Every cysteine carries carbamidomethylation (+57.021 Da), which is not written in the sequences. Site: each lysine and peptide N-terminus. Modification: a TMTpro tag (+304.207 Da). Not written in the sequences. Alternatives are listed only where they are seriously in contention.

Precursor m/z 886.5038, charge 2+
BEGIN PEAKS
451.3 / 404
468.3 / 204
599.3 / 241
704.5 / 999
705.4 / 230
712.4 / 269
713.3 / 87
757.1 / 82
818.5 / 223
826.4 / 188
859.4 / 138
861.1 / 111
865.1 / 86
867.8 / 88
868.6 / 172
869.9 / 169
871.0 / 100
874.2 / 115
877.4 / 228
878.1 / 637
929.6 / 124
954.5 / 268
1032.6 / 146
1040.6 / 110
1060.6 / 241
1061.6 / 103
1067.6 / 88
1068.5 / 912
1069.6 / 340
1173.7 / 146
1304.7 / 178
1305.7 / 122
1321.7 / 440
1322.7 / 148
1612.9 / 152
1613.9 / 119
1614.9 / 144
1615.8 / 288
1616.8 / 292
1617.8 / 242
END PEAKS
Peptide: YMINQNPGVK (confidence 0.99)
Theoretical neutral mass: 1770.9948 Da; Intensity explained: 65%; Backbone bonds with an ion: 7 of 9; Source protein: Nuclear pore complex protein Nup214 (NUP214, P35658); Taxon: Homo sapiens; Observed mass: 1770.993 Da; Peptide ends: one end was not made by the enzyme
Explained peaks: 451.3 [y1], 468.3 [b1], 599.3 [b2], 704.5 [y4], 705.4 [y4 iso1], 712.4 [b3], 713.3 [b3 iso1], 818.5 [y5], 826.4 [b4], 877.4 [prec-H2O++], 929.6 [y6-NH3], 954.5 [b5], 1060.6 [y7], 1061.6 [y7 iso1], 1068.5 [b6], 1069.6 [b6 iso1], 1173.7 [y8], 1304.7 [y9], 1305.7 [y9 iso1], 1321.7 [b9], 1322.7 [b9 iso1]

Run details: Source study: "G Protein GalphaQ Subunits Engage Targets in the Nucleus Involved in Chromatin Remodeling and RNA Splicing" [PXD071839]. The sample analysed here came from Homo sapiens. Biotin labeling (500 µM, 1 h), streptavidin pulldown, on-bead trypsin digestion, TMT10plex labeling, high-pH reversed-phase fractionation into 8 fractions; nano-LC C18 on Orbitrap Fusion with multinotch SPS-MS3; Proteome Discoverer 2.4. Recorded for this sample: strain: HEK293A; material: cells; extract: streptavidin pulldown of biotinylated proteins; multiplexed conditions: Galphaq(Q209L)-TurboID, Galphaq(wild type)-TurboID, TurboID-CaaX control. The protease used was trypsin. Instrument: Orbitrap Fusion (fragmentation by CID). Fragments were measured at unit resolution, so match them within 0.5 m/z.